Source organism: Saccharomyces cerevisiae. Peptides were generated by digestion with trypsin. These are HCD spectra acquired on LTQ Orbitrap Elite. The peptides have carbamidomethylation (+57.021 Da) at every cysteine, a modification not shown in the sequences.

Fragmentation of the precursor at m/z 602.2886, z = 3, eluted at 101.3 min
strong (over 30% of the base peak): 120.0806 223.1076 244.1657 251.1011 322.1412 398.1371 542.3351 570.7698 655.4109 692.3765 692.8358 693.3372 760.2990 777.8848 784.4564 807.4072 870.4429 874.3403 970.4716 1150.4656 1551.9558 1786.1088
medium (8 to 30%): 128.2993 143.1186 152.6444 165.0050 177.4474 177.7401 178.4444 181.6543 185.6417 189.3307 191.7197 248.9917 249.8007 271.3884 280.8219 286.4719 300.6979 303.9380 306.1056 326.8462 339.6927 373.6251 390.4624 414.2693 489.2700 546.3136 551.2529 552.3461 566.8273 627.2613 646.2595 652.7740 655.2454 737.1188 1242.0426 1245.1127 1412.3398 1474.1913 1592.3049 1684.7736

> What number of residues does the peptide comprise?
Number of residues: 15.

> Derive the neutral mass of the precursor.
Multiplying (m/z − 1.00728) by 3 gives a neutral mass of 1803.844 Da.

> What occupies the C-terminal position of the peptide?
Lysine, K.

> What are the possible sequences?
HYDTENNFEIQGLPK (confidence 99%)

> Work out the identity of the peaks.
120.08: imm(F)
244.17: y2
414.27: y4
542.34: y5
646.26: b5
655.41: y6
760.30: b6
784.46: y7
874.34: b7
1150.47: b9

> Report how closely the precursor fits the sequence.
Error in ppm: +0.7 (calculated m/z 602.2882).

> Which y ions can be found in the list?
y2, y4, y5, y6 and y7.

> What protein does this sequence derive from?
Copper transport protein CTR1 (CTR1, P49573), residues 205 to 219.